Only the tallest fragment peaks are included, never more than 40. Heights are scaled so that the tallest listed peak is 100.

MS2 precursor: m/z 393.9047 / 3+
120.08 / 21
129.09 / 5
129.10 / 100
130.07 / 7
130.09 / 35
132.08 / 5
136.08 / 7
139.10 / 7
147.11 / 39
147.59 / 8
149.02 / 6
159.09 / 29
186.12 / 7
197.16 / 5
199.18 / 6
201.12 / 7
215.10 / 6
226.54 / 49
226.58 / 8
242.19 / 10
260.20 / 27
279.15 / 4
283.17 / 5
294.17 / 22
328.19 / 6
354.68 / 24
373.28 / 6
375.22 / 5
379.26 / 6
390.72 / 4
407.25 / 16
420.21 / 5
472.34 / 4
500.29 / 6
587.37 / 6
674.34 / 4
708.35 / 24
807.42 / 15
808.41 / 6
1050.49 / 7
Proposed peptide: RHLWDVILK (prob. 0.99)
PTMs: none
Chemical formula: C56H90N16O12
Monoisotopic mass: 1178.6924 Da
Mass error: -0.1 ppm
Explained intensity: 67%
Source protein: ABC-type multidrug transport system, ATPase component (Ferpe_0958, H9UC25)
Location: 169-177
Species: Fervidobacterium pennivorans
Precursor neutral mass: 1178.692 Da
Peak assignments:
mz,ion
129.10,y1-H2O
130.09,y1-NH3
147.11,y1
147.59,b2++
159.09,immonium W
215.10,int(DV)
242.19,y2-H2O
260.20,y2
294.17,b2
328.19,int(DVI)
354.68,b5++
373.28,y3
379.26,a3
407.25,b3
472.34,y4
587.37,y5
708.35,b5
807.42,b6

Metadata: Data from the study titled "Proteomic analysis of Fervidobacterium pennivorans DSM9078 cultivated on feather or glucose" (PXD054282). Taxon: Fervidobacterium pennivorans DSM 9078. Conditions of this sample: strain: DSM 9078; genome: CP003260. Protein digestion was performed with trypsin. The measurements were made on Orbitrap Exploris 480.